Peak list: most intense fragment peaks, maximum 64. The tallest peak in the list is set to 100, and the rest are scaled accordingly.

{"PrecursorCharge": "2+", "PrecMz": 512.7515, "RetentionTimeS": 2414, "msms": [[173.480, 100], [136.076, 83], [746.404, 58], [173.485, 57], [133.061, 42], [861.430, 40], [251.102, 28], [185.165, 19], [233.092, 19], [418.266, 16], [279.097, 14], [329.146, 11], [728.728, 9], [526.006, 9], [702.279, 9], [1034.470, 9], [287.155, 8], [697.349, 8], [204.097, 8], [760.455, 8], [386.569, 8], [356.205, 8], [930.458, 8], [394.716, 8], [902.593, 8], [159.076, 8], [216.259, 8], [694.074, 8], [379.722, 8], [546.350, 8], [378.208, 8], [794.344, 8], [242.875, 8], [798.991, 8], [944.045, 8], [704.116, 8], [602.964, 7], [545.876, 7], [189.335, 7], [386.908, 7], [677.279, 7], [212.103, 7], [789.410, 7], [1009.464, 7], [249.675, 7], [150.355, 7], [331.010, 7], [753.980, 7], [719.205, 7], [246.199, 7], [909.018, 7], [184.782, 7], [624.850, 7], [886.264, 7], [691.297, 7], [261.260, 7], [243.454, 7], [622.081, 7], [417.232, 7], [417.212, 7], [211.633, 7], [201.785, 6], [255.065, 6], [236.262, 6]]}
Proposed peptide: YDAEQALSK [85%]; else another sequence or form [15%]
PTMs: none
Molecular formula: C44H69N11O17
Precursor mass error: +1.1 ppm
Bond coverage: 3 of 8
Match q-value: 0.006
Taxon: Chlamydomonas reinhardtii
Order not fixed by the main ion series: A3-Q5, A6-K9
Interpreted peaks: [(418.27, "y4"), (746.40, "y7"), (861.43, "y8"), (279.10, "b2"), (251.10, "a2"), (329.15, "internal AEQ"), (136.08, "imm Y")]

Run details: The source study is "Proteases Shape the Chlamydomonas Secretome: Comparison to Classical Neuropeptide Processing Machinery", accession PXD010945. Sample source (organism): Chlamydomonas reinhardtii. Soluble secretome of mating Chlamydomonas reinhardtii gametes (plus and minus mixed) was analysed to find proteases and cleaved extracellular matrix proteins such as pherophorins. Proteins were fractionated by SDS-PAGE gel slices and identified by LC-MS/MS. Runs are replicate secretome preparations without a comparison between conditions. Enzyme used for proteolysis: trypsin. Instrument used: Orbitrap Fusion. Fragmentation used: HCD.